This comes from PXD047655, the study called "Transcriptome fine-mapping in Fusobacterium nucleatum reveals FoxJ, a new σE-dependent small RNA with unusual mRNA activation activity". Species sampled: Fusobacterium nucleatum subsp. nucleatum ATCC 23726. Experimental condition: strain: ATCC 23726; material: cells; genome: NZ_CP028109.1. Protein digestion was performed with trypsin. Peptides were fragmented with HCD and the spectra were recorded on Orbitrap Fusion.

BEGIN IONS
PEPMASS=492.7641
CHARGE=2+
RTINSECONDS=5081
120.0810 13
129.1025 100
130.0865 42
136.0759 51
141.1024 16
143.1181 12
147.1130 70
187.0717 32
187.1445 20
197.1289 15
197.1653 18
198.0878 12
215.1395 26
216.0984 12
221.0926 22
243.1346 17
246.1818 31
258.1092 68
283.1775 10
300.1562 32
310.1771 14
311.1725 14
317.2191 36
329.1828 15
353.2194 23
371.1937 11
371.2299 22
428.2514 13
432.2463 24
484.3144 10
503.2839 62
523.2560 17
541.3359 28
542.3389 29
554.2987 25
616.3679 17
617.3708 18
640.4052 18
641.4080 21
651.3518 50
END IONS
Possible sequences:
1. YGLPPFYK, probability 0.99
Chemical formula: C51H69N9O11; Explained intensity: 36%; Cleavages seen: 5 of 7; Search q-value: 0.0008; Precursor neutral mass: 983.514 Da; Residues the ladder does not order: Y1-G2, P5-F6
Peak identities: y1-H2O at 129.1025, y1 at 147.1130, imm. Y at 136.0759, y5 at 651.3518, y1-NH3 at 130.0865, y4 at 554.2987, b2 at 221.0926, y2 at 310.1771, imm. F at 120.0810